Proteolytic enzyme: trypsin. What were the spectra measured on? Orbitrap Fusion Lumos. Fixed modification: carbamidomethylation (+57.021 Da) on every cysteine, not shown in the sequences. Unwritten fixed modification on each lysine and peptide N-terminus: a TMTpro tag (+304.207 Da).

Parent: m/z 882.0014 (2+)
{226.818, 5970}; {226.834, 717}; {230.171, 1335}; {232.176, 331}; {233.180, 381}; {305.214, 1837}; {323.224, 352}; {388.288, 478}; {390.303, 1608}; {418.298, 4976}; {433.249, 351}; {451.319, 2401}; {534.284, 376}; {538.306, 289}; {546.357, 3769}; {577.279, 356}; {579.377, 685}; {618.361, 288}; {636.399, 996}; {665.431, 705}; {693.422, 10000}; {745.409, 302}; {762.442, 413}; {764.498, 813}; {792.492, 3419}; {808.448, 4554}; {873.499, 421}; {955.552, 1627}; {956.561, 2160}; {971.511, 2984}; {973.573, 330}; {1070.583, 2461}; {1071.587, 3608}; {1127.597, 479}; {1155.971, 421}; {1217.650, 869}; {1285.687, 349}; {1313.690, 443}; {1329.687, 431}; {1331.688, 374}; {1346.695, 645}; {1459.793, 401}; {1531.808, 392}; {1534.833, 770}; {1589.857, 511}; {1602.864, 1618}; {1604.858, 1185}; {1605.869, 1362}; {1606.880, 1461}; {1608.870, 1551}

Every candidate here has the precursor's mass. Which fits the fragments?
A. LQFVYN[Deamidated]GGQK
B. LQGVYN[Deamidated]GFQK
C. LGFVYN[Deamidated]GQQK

A
The number of matched b and y ions is 13 for A, 5 for B and 3 for C.

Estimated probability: 90%
Peak annotations: 451.319 y1; 579.377 y2; 636.399 y3; 808.448 y5; 971.511 y6; 1217.650 y8; 418.298 b1; 546.357 b2; 693.422 b3; 792.492 b4; 955.552 b5; 1070.583 b6; 1127.597 b7; 390.303 a1; 665.431 a3; 764.498 a4; 305.214 whole tag